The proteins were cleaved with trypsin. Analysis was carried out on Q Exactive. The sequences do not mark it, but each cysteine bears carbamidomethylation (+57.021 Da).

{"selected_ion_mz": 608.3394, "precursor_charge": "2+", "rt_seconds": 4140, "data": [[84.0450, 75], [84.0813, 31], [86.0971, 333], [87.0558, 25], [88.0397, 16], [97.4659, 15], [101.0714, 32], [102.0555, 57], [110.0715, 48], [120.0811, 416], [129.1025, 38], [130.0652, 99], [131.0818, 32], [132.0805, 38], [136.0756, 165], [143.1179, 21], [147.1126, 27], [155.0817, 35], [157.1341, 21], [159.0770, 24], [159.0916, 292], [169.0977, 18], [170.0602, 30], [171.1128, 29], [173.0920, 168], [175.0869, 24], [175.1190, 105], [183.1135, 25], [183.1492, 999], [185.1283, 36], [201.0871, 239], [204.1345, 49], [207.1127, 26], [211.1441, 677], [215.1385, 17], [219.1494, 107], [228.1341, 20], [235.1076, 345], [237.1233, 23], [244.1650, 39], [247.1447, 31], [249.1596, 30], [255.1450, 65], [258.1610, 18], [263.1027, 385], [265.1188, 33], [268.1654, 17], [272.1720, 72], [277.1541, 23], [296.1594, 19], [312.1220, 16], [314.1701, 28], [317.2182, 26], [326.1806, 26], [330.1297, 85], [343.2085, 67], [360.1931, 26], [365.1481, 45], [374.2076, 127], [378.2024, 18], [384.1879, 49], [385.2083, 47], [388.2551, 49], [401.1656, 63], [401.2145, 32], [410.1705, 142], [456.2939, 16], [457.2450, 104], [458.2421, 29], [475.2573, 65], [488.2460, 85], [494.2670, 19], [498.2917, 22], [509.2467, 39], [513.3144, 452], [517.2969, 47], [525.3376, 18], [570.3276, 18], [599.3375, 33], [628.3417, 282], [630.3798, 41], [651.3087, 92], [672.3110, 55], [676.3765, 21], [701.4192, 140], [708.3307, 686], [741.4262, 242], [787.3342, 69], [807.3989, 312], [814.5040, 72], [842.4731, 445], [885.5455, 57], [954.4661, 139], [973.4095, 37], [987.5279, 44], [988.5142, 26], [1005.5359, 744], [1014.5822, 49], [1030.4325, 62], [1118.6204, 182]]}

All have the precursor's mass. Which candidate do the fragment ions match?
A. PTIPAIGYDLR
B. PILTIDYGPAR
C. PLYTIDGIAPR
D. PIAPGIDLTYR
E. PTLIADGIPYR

C = PLYTIDGIAPR.

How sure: high
Peak identities: imm(L/I) 86.0971 | imm(D) 88.0397 | imm(Y) 136.0756 | internal GI-CO 143.1179 | internal IA-CO 157.1341 | internal AP 169.0977 | internal GI 171.1128 | y1 175.1190 | a2 183.1492 | internal IA 185.1283 | b2 211.1441 | internal TI 215.1385 | internal YT-CO 237.1233 | internal LY-CO 249.1596 | y2-NH3 255.1450 | internal YT 265.1188 | y2 272.1720 | internal LY 277.1541 | y3-NH3 326.1806 | y3 343.2085 | internal LYT-H2O 360.1931 | b3 374.2076 | internal LYT 378.2024 | y4 456.2939 | b4-H2O 457.2450 | b4 475.2573 | y9-H2O²⁺ 494.2670 | y5 513.3144 | b5-H2O 570.3276 | prec-H2O²⁺ 599.3375 | y6 628.3417 | y7 741.4262 | y8 842.4731 | y9-H2O 987.5279 | y9-NH3 988.5142 | y9 1005.5359 | y10 1118.6204
Further peaks fit a co-eluting peptide: WGWDYYGNR/2 at m/z 608.76, with y4 509.2467 | y5 672.3110 | y6 787.3342 | y8 1030.4325